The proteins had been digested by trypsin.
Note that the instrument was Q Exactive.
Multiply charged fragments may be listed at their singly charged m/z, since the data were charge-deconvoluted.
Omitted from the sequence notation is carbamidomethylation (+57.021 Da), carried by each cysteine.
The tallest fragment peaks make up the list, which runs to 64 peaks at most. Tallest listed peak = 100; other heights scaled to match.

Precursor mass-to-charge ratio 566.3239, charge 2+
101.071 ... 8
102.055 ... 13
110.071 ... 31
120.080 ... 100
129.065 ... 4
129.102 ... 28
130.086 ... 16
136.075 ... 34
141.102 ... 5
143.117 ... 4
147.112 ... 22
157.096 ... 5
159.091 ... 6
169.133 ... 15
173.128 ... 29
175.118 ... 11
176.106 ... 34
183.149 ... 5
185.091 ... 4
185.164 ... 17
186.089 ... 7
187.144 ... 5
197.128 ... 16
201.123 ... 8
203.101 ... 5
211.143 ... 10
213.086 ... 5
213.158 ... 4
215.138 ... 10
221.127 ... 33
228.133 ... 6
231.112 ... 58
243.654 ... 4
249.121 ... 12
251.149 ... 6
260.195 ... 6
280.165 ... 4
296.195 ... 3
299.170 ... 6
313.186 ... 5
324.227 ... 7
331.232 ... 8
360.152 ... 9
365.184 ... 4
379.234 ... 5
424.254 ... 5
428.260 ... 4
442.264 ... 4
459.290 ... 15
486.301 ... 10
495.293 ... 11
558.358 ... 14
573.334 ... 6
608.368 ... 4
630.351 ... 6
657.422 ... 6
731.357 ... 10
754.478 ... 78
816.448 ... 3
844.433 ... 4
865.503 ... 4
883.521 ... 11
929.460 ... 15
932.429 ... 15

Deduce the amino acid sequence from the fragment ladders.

The 2+ precursor ion, m/z 566.3239, has neutral mass 1130.633 Da.

y-ion series, C-terminus onward, starting at 19.018 (water plus a proton):
y1 147.112: +128.094 = K
y2 260.195: +113.083 = L/I
y3 331.232: +71.037 = A
y4 459.290: +128.058 = Q
y5 558.358: +99.068 = V
y6 657.422: +99.064 = V
y7 754.478: +97.056 = P
y8 883.521: +129.043 = E
From the last y ion to the intact peptide (MH+): 248.12 = a gap that may be F + T (this step gives no order)

These steps get as far as <248.12>EPVVQALK, leaving the gaps open. Leu and Ile weigh the same, so both are written L.

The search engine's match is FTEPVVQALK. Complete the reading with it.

248.12 = FT (calculated 248.116)
Whole peptide: calculated 1130.634 Da, measured 1130.633.

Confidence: confident
Assigned peaks:
147.11,y1+
260.20,y2+
331.23,y3+
459.29,y4+
558.36,y5+
657.42,y6+
754.48,y7+
883.52,y8+
442.26,y8++
249.12,b2+
129.10,y1-H2O+
130.09,y1-NH3+
865.50,y8-H2O+
231.11,b2-H2O+
360.15,b3-H2O+
221.13,a2+
169.13,internal PV-CO
197.13,internal PV
228.13,internal VQ
296.20,internal PVV
299.17,internal VQA
313.19,internal QAL
424.25,internal PVVQ
495.29,internal PVVQA
101.07,imm. Q
102.06,imm. E
120.08,imm. F